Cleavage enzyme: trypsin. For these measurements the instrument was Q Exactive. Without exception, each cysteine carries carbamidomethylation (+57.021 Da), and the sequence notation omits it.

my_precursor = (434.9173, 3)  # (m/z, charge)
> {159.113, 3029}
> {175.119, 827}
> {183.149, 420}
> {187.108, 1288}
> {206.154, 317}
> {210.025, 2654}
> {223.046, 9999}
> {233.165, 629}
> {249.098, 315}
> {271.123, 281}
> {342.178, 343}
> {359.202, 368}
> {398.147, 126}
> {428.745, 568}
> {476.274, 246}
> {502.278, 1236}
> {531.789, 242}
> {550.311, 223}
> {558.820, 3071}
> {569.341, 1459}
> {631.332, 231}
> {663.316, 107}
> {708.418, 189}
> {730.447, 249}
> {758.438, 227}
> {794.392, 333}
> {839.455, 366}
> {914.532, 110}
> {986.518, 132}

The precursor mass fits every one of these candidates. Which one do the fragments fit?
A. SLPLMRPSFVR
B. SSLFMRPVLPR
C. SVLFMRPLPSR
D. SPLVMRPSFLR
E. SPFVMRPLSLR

SVLFMRPLPSR, candidate C.

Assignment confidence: near certain
Assignments:
  159.113 a2
  175.119 y1
  187.108 b2
  342.178 y3-NH3
  359.202 y3
  428.745 y7^2
  502.278 y8^2
  550.311 y9-NH3^2
  558.820 y9^2
  569.341 y5
  708.418 y6-NH3
  839.455 y7-NH3
  986.518 y8-NH3